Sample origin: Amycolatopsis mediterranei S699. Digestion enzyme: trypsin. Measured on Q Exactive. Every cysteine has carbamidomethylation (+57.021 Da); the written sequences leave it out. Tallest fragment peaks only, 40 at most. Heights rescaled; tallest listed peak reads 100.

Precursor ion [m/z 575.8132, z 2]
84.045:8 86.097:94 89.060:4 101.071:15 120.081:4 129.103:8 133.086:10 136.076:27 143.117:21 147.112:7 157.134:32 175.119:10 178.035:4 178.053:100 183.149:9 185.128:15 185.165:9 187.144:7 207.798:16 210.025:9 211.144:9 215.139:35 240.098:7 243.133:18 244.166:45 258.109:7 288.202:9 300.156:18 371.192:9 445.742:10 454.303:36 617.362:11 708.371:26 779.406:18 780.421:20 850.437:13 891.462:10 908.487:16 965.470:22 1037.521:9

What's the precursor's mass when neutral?
M = (m/z − 1.00728) × 2 = 1149.612 Da.

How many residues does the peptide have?
It has 9 residues.

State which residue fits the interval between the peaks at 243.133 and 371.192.
A difference of 128.059 is observed; it matches glutamine (Q), residue mass 128.059.

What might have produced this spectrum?
IEQYYPLPK
Reliability: 99%

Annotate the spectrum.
{"immonium E-H2O": 84.05, "immonium L/I": 86.10, "immonium Q": 101.07, "y1-H2O": 129.10, "immonium Y": 136.08, "y1": 147.11, "int PL-CO": 183.15, "int PL": 211.14, "a2": 215.14, "int EQ-H2O": 240.10, "b2": 243.13, "y2": 244.17, "int EQ": 258.11, "b3": 371.19, "y4": 454.30, "y5": 617.36, "y6": 780.42, "y7-NH3": 891.46, "y7": 908.49, "y8": 1037.52}

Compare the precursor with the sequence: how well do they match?
Computed m/z 575.8108, giving +4.2 ppm error.